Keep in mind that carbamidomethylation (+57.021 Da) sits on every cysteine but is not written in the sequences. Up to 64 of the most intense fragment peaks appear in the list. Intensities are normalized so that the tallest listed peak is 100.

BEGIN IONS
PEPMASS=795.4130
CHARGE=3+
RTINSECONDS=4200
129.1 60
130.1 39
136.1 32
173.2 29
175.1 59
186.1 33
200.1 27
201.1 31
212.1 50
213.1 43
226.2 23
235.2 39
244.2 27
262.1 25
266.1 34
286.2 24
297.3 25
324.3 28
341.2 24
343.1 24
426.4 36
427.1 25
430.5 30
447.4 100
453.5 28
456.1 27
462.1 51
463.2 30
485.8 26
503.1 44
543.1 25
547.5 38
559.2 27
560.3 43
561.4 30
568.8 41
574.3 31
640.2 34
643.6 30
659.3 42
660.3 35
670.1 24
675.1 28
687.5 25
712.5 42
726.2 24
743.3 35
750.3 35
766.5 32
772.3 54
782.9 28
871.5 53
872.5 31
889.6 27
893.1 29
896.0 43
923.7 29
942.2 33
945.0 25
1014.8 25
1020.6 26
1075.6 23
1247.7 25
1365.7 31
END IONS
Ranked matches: {"HKPTFTPNVDGGDFVIVINADK": 0.90}
Chemical formula: C108H166N28O33 | Mass error: -0.0 ppm | Cleavages seen: 10 of 21 | Neutral mass: 2383.217 Da | Order not shown by the fragments: H1-K2, P3-T6, P7-N8, V9-D10, G11-F14, N19-A20, D21-K22
Fragment matches: 262.1 = y(2); 447.4 = y(4); 560.3 = y(5); 659.3 = y(6); 772.3 = y(7); 871.5 = y(8); 1247.7 = y(12); 266.1 = b(2); 712.5 = b(6); 923.7 = b(8); 129.1 = y(1)-H2O; 244.2 = y(2)-H2O; 543.1 = y(5)-NH3; 675.1 = b(13)-H2O(2+); 872.5 = y(8) isotope

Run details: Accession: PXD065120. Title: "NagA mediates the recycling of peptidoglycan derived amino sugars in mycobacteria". Source species: Mycolicibacterium smegmatis. Proteolysis was carried out with trypsin. Analysis was carried out on Orbitrap Fusion. Fragments were measured at unit resolution, so match them within 0.5 m/z.